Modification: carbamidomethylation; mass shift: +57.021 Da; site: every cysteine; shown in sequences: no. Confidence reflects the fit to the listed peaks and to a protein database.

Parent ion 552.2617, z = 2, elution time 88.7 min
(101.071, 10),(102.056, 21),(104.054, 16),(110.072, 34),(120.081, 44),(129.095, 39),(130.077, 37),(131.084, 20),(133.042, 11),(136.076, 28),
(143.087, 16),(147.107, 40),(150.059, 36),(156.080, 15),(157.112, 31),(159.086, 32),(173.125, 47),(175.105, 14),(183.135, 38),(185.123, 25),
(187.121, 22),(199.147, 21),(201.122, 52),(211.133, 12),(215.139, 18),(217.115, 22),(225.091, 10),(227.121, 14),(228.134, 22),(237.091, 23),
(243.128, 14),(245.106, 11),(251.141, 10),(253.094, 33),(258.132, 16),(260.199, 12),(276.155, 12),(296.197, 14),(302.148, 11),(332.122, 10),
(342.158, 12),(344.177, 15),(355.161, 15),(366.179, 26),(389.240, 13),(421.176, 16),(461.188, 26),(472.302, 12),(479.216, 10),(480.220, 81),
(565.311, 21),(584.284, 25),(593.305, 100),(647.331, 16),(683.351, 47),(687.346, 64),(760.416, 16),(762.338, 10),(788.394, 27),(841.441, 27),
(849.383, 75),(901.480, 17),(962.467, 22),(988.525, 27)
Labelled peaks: y1 = 150.059 | y2 = 237.091 | y4 = 421.176 | b3 = 342.158 | b5 = 584.284 | b6 = 683.351 | E immonium = 102.056 | M immonium = 104.054 | H immonium = 110.072 | F immonium = 120.081
Best hit: FGHLEVPSSM (prob. 0.75)
Observed mass: 1102.509 Da

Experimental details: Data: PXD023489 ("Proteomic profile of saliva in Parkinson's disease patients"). The sample analysed here came from Homo sapiens. Sample conditions: material: saliva. The sample was digested using trypsin. Data acquired on Q Exactive.